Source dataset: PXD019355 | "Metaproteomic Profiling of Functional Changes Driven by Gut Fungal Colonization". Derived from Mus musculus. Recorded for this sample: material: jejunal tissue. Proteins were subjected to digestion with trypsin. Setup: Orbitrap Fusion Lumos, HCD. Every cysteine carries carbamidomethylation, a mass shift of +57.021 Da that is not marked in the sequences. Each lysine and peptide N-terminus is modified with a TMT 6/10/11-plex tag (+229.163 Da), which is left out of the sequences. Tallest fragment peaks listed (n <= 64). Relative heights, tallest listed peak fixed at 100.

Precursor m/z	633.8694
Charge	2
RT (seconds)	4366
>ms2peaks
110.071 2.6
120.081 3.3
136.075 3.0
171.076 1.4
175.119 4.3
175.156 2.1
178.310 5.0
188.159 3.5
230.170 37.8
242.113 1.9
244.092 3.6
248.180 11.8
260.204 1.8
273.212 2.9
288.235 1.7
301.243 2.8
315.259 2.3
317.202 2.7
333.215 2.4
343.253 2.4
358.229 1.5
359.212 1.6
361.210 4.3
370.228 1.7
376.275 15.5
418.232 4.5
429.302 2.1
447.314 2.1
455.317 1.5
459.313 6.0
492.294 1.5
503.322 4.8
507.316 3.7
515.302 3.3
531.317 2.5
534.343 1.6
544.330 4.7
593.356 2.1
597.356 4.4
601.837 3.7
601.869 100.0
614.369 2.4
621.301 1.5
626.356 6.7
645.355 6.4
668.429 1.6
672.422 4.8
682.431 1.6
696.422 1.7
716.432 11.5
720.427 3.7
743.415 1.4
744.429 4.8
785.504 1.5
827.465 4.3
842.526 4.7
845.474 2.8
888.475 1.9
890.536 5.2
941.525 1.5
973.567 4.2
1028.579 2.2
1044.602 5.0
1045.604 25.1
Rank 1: MGINVM(ox)K, probability 90%
Modifications: oxidation on M6 | Chemical formula: C49[13C]8H101N11[15N]2O14S2 | Precursor mass error: +0.1 ppm | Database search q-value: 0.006 | Source protein: Fatty acid-binding protein, intestinal (Fabp2, P55050) | Location: 22-28 | Precursor neutral mass: 1265.724 Da | Residues whose order the peaks leave open: none
Marked peaks: cleaved tag (230.17), a(1) (333.22), b(1) (361.21), y(1) (376.28), b(2) (418.23), y(2)-CH4SO (459.31), a(3) (503.32), b(3) (531.32), precursor-CH4SO++ (601.87), b(4) (645.36), y(4)-CH4SO (672.42), a(5) (716.43), b(5) (744.43), y(5)-CH4SO (785.50), b(6)-CH4SO (827.47), y(6)-CH4SO (842.53)